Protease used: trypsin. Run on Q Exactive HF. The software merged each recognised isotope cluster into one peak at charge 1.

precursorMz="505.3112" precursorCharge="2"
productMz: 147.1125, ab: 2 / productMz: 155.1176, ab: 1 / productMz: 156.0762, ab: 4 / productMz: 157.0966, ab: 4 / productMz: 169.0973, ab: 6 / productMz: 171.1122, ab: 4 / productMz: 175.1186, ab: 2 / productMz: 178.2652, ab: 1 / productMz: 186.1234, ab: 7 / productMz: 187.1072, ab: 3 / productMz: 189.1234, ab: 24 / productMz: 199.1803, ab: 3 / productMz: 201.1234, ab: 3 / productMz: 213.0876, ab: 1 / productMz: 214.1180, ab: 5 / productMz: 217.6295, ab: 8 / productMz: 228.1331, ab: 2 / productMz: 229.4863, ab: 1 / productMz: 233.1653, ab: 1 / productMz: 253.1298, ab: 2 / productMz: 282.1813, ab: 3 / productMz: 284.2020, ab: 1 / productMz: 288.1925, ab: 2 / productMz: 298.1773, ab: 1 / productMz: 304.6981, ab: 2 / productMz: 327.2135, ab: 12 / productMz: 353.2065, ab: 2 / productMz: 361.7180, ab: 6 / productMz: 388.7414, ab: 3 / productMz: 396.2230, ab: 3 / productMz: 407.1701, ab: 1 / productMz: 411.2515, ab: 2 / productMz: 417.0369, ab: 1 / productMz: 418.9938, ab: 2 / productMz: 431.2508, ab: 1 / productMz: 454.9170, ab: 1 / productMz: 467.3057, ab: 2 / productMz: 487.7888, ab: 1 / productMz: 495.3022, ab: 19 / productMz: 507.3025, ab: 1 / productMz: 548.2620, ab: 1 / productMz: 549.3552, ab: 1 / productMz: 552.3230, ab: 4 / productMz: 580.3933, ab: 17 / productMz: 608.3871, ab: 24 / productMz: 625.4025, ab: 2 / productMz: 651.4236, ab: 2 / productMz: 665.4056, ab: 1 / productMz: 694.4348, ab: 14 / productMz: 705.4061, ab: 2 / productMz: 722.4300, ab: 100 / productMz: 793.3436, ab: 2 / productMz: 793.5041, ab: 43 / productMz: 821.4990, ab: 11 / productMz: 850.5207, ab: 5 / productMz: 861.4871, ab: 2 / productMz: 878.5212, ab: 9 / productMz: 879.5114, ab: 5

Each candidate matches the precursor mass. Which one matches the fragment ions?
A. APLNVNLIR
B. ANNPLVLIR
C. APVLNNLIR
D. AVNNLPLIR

Option A.

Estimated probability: 85%
Assignments:
  175.12 y1
  169.10 b2
  282.18 b3
  396.22 b4
  495.30 b5
  722.43 b7
  705.41 b7-NH3